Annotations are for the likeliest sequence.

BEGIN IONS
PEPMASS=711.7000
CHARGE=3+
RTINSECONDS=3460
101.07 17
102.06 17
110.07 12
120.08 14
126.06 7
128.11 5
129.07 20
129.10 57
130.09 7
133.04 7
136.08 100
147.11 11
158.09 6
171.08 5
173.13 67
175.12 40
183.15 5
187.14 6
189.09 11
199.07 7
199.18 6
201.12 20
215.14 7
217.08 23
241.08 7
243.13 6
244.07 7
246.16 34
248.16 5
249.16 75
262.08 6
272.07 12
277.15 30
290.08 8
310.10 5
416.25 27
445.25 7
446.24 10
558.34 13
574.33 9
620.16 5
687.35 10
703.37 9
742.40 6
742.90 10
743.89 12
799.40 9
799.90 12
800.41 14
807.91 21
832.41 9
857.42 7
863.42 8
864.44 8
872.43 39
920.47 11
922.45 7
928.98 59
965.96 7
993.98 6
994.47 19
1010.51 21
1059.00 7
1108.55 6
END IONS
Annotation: {"y1": 175.12, "y2": 246.16, "y4": 446.24, "y5": 574.33, "y6": 703.37, "y7": 832.41, "y11^2": 687.35, "y12^2": 743.89, "y13^2": 807.91, "y14^2": 872.43, "y15^2": 928.98, "y16^2": 1010.51, "b2": 277.15, "y1-NH3": 158.09, "y13-NH3^2": 799.40, "y14-H2O^2": 863.42, "y15-NH3^2": 920.47, "a2": 249.16, "LE-CO internal": 215.14, "LE internal": 243.13, "Q immonium": 101.07, "E immonium": 102.06, "Y immonium": 136.08, "y13-NH3^2 iso1": 799.90, "y13-NH3^2 iso2": 800.41}
Matches:
1. LYLEQLRQQEEEKAEAR: 0.99
Molecular formula: C91H149N27O32; Calculated mass: 2132.0862 Da; Mass error: -3.8 ppm; Share of listed intensity explained: 55%; Backbone bonds with an ion: 12 of 16; Species: Homo sapiens; Measured neutral mass: 2132.078 Da; Order taken from the database: R7-E10, A14-E15

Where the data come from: The sample was obtained from Homo sapiens. Conditions of this sample: material: peripheral blood mononuclear cells; treatment: inflammatory stimulation plus dexamethasone; extract: nuclear proteins; method: Q Exactive LC-MS/MS. The enzyme used for digestion was trypsin. MS/MS fragmentation: HCD.